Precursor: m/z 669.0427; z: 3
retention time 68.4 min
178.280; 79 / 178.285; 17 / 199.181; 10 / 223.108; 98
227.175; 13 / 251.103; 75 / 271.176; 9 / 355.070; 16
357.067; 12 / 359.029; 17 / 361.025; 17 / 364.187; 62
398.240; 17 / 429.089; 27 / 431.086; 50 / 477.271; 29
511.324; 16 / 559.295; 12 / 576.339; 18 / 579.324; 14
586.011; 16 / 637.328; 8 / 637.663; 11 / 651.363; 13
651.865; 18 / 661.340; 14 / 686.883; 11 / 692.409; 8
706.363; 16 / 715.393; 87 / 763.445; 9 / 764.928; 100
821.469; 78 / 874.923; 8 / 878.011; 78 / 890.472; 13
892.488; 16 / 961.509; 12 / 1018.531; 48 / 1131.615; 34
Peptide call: SYIIVGAGILGASTAYHLAK - near certain, 99%
Theoretical neutral mass: 2004.1044 Da
Cleavages seen: 10 of 19
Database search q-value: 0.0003
Observed mass: 2004.106 Da
Assigned peaks: 199.181: int II-CO; 223.108: a2; 227.175: int II; 251.103: b2; 364.187: b3; 477.271: b4; 576.339: b5; 651.363: y13++; 651.865: y13++ isotope; 686.883: y14++; 715.393: y15++; 764.928: y16++; 821.469: y17++; 878.011: y18++; 890.472: y8; 961.509: y9; 1018.531: y10; 1131.615: y11

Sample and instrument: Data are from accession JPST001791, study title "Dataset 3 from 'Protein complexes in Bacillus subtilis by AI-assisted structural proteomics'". Species: Bacillus subtilis subsp. subtilis str. 168. In-cell crosslinking mass spectrometry with the cleavable crosslinker DSSO was used to map protein-protein interactions in Bacillus subtilis. For this dataset the soluble proteome of crosslinked cells was separated by protein size exclusion chromatography into pools, each digested, with crosslinked peptides enriched and fractionated by cation exchange and peptide size exclusion chromatography before LC-MS; results were used to validate AlphaFold-Multimer models. Sample conditions: strain: 168; material: cells, soluble proteome; treatment: in-cell crosslinking with DSSO; extract: crosslinked peptides enriched by cation exchange and size exclusion chromatography. Protease: trypsin. The measurements were made on Orbitrap Fusion Lumos.